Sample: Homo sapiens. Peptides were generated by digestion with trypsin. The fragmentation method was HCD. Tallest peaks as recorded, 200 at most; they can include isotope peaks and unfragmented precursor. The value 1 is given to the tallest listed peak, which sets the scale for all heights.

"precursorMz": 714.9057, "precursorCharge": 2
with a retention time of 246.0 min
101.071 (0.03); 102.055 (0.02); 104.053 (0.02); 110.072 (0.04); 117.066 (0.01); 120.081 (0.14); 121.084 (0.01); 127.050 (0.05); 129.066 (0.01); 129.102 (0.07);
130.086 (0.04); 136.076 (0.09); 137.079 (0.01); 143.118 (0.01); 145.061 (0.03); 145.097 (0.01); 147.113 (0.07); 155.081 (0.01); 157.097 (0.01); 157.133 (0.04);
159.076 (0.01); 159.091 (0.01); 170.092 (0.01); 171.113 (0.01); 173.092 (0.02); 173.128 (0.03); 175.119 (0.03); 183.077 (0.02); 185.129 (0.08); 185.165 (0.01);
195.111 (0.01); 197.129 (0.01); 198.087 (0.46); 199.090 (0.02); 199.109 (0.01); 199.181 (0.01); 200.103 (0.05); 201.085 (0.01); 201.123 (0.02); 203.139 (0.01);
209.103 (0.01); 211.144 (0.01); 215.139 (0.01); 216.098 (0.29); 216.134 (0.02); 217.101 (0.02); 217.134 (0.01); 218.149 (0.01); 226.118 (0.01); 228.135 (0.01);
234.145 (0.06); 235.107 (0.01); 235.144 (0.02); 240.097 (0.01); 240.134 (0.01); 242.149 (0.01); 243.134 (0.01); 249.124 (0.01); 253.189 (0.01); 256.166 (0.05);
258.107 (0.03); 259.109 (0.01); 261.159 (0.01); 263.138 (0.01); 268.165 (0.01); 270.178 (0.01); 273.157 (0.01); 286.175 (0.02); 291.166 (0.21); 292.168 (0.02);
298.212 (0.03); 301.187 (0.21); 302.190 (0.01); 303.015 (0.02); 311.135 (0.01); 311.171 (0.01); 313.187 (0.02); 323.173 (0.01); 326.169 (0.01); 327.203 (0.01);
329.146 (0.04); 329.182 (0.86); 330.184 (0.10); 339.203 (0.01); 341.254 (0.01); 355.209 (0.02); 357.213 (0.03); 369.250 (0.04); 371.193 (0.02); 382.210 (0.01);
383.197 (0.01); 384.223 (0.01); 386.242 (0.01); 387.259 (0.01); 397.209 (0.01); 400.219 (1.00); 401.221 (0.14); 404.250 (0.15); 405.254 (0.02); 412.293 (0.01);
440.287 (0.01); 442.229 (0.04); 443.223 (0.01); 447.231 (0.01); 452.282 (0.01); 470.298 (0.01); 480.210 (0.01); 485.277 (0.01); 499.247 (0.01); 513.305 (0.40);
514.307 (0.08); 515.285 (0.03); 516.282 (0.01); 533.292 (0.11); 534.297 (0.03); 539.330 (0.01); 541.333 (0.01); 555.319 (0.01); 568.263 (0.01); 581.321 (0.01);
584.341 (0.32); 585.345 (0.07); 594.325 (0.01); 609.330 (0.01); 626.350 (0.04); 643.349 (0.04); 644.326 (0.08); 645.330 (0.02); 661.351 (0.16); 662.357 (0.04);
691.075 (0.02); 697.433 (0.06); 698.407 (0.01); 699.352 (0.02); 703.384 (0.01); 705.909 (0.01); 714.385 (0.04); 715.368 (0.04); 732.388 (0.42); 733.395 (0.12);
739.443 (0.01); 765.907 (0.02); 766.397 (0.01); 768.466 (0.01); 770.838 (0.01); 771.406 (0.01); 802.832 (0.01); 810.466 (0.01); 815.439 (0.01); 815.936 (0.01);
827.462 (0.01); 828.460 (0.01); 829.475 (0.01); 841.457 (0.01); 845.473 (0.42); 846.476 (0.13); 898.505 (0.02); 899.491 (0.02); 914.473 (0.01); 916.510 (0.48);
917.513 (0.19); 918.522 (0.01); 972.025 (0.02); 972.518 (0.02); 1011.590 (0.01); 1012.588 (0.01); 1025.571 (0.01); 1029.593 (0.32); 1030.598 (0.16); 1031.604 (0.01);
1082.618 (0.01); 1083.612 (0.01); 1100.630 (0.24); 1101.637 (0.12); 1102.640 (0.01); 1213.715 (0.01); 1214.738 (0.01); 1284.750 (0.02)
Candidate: [Carbamyl]-TALALAIAQELGSK
Probability: 99%
Chemical formula: C62H109N17O21 | Calculated mass: 1427.7984 Da | Precursor mass error: -1.1 ppm | Bond coverage: 13 of 13 | Observed mass: 1427.797 Da | Stretches of unproven order: none
Explained peaks: 147.113 [y1 +K] | 234.145 [y2 +S] | 291.166 [y3 +G] | 404.250 [y4 +L] | 533.292 [y5 +E] | 661.351 [y6 +Q] | 732.388 [y7 +A] | 845.473 [y8 +I] | 916.510 [y9 +A] | 1029.593 [y10 +L] | 1100.630 [y11 +A] | 1213.715 [y12 +L] | 1284.750 [y13 +A] | 145.061 [b1 +[Carbamyl]-T] | 216.098 [b2 +A] | 329.182 [b3 +L] | 400.219 [b4 +A] | 513.305 [b5 +L] | 584.341 [b6 +A] | 768.466 [b8 +IA] | 1025.571 [b10 +QE] | 129.102 [y1-H2O] | 130.086 [y1-NH3] | 216.134 [y2-H2O] | 273.157 [y3-H2O] | 386.242 [y4-H2O] | 515.285 [y5-H2O] | 644.326 [y6-NH3] | 827.462 [y8-H2O] | 898.505 [y9-H2O] | 899.491 [y9-NH3] | 1011.590 [y10-H2O] | 1082.618 [y11-H2O] | 1083.612 [y11-NH3] | 198.087 [b2-H2O] | 311.171 [b3-H2O] | 382.210 [b4-H2O] | 117.066 [a1] | 301.187 [a3] | 143.118 [internal LG-CO] | 157.133 [internal AL-CO] | 171.113 [internal LG] | 185.129 [internal AL] | 200.103 [internal AQ] | 215.139 [internal EL-CO] | 240.097 [internal QE-H2O] | 243.134 [internal EL] | 256.166 [internal ALA] | 258.107 [internal QE] | 298.212 [internal LAL] | 311.135 [internal AQE-H2O] | 313.187 [internal IAQ] | 329.146 [internal AQE] | 369.250 [internal ALAL] | 371.193 [internal QEL] | 384.223 [internal AIAQ] | 442.229 [internal IAQE] | 101.071 [imm Q] | 102.055 [imm E] | 199.090 [b2-H2O isotope] | 217.101 [b2 isotope] | 259.109 [internal QE isotope] | 292.168 [y3 isotope] | 302.190 [a3 isotope] | 330.184 [b3 isotope] | 401.221 [b4 isotope] | 405.254 [y4 isotope] | 514.307 [b5 isotope] | 534.297 [y5 isotope] | 585.345 [b6 isotope] | 645.330 [y6-NH3 isotope] | 662.357 [y6 isotope] | 733.395 [y7 isotope] | 828.460 [y8-H2O isotope] | 846.476 [y8 isotope] | 917.513 [y9 isotope] | 918.522 [y9 2nd isotope] | 1012.588 [y10-H2O isotope] | 1030.598 [y10 isotope] | 1031.604 [y10 2nd isotope] | 1101.637 [y11 isotope] | 1102.640 [y11 2nd isotope]